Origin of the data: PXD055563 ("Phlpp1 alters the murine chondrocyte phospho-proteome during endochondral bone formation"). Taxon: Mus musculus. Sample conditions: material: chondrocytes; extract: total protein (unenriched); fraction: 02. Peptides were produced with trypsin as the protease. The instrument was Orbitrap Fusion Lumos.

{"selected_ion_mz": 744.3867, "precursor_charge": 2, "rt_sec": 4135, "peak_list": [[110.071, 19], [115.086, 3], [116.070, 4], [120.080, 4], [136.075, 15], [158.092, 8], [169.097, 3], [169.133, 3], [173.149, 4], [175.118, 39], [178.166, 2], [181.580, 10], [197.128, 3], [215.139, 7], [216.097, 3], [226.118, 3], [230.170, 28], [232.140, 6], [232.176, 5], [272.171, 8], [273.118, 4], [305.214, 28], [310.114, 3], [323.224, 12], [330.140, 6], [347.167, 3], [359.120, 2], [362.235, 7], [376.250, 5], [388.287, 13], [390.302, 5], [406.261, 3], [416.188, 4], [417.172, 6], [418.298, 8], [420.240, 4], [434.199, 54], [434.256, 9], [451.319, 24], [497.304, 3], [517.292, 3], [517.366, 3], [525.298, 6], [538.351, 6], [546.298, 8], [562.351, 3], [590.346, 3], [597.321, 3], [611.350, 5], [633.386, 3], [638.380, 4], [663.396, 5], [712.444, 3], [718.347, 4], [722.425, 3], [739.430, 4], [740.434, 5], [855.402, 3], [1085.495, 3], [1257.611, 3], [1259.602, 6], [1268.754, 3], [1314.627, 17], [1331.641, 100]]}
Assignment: [TMTpro]-GYLTLSDSGDR
Probability: 99%
Mods: a TMTpro tag on the N-terminus; Formula: C57[13C]7H103N15[15N]2O23; Precursor error: +0.0 ppm; Species: Mus musculus
Assigned peaks: 136.075 -> imm Y | 158.092 -> y1-NH3+ | 175.118 -> y1+ | 273.118 -> y2-NH3+ | 305.214 -> whole tag | 330.140 -> y3-NH3+ | 347.167 -> y3+ | 362.235 -> b1+ | 416.188 -> y4-H2O+ | 417.172 -> y4-NH3+ | 434.199 -> y4+ | 497.304 -> a2+ | 525.298 -> b2+ | 638.380 -> b3+ | 739.430 -> b4+